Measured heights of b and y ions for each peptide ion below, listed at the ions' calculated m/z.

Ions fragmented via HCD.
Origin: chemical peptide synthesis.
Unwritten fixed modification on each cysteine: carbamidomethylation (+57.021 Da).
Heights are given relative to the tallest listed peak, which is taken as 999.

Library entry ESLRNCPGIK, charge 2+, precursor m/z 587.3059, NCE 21
```text
  147.11 709 [y1]
  414.27 463 [y4]
  457.71 210 [b8^2]
  522.78 999 [y9^2]
  688.34 168 [y6]
  760.34 452 [b6]
  914.41 400 [b8]
  1027.50 990 [b9]
```

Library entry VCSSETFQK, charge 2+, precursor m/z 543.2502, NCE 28
```text
  147.11 120 [y1]
  260.11 422 [b2]
  275.17 33 [y2]
  347.14 22 [b3]
  422.24 38 [y3]
  493.72 370 [y8^2]
  523.29 53 [y4]
  652.33 67 [y5]
  739.36 171 [y6]
  826.39 999 [y7]
  986.42 201 [y8]
```

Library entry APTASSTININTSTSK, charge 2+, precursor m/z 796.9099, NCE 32
```text
  147.11 352 [y1]
  169.10 783 [b2]
  234.14 363 [y2]
  270.14 784 [b3]
  335.19 202 [y3]
  341.18 372 [b4]
  422.22 319 [y4]
  428.21 242 [b5]
  523.27 273 [y5]
  637.32 667 [y6]
  750.40 757 [y7]
  761.39 310 [y15^2]
  864.44 999 [y8]
  977.53 544 [y9]
  1078.57 299 [y10]
  1165.61 544 [y11]
  1252.64 526 [y12]
  1323.68 473 [y13]
  1424.72 333 [y14]
```

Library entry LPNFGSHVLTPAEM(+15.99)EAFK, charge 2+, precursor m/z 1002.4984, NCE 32
```text
  294.18 533 [y2]
  365.22 451 [y3]
  472.26 189 [b4]
  494.26 128 [y4]
  753.37 413 [b7]
  820.39 147 [b15^2]
  852.44 828 [b8]
  938.43 999 [y8]
  945.96 413 [y17^2]
  965.52 520 [b9]
  1039.48 472 [y9]
  1066.57 504 [b10]
  1152.56 486 [y10]
  1363.70 203 [b13]
```

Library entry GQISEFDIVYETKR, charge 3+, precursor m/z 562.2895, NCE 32
```text
  175.12 164 [y1]
  186.09 999 [b2]
  299.17 58 [b3]
  303.21 40 [y2]
  348.69 51 [y5^2]
  386.20 10 [b4]
  398.22 53 [y6^2]
  404.26 128 [y3]
  454.76 70 [y7^2]
  512.28 78 [y8^2]
  533.30 221 [y4]
  585.81 286 [y9^2]
  650.33 89 [y10^2]
  693.85 442 [y11^2]
  696.37 840 [y5]
  750.39 159 [y12^2]
  795.44 725 [y6]
  908.52 234 [y7]
  1023.55 328 [y8]
  1170.62 188 [y9]
  1299.66 55 [y10]
  1386.69 48 [y11]
```